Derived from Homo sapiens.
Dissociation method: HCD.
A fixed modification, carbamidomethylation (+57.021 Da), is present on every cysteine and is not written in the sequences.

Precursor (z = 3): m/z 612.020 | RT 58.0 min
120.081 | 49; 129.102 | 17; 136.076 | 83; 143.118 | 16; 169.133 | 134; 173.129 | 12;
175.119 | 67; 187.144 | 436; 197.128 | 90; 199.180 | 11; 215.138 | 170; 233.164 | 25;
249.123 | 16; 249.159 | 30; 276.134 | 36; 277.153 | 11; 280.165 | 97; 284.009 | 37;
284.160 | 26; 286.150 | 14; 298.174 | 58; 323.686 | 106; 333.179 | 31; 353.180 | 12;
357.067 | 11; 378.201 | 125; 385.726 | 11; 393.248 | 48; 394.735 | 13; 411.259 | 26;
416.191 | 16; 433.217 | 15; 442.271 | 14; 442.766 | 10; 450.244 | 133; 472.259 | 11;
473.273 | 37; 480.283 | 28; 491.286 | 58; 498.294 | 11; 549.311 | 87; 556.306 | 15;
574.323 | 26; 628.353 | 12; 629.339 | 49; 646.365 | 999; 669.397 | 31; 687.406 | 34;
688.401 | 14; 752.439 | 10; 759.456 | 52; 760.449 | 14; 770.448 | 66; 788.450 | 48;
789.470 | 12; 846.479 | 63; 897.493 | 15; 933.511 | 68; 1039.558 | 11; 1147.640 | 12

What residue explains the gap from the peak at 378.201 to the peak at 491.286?
The two peaks differ by 113.085; this matches leucine or isoleucine (L/I), residue mass 113.084.

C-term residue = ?
R, arginine.

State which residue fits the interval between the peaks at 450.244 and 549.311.
The two peaks differ by 99.067; this matches valine (V), residue mass 99.068.

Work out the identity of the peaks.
{"175.119": "y1 +R", "450.244": "y3 +FQ", "549.311": "y4 +V", "646.365": "y5 +P", "323.686": "y5++", "759.456": "y6 +I", "846.479": "y7 +S", "933.511": "y8 +S", "1147.640": "y10 +TL", "574.323": "y10++", "215.138": "b2 +TL", "378.201": "b3 +Y", "491.286": "b4 +L", "687.406": "b6 +PV", "788.450": "b7 +T", "286.150": "y2-NH3", "433.217": "y3-NH3", "629.339": "y5-NH3", "197.128": "b2-H2O", "473.273": "b4-H2O", "669.397": "b6-H2O", "770.448": "b7-H2O", "187.144": "a2", "249.159": "internal-LY-CO", "276.134": "internal-FQ", "277.153": "internal-LY", "280.165": "internal-PVT-H2O", "298.174": "internal-PVT", "411.259": "internal-LPVT", "498.294": "internal-PVTLS", "120.081": "imm F", "136.076": "imm Y"}

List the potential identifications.
TLYLPVTLSSIPVFQR, 99%

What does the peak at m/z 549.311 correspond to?
What appears at m/z 549.311 is y4, namely the last 4 residues (VFQR), charge 1+.

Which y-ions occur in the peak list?
y1, y3, y4, y5, y6, y7, y8 and y10.

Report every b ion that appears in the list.
b2, b3, b4, b6 and b7.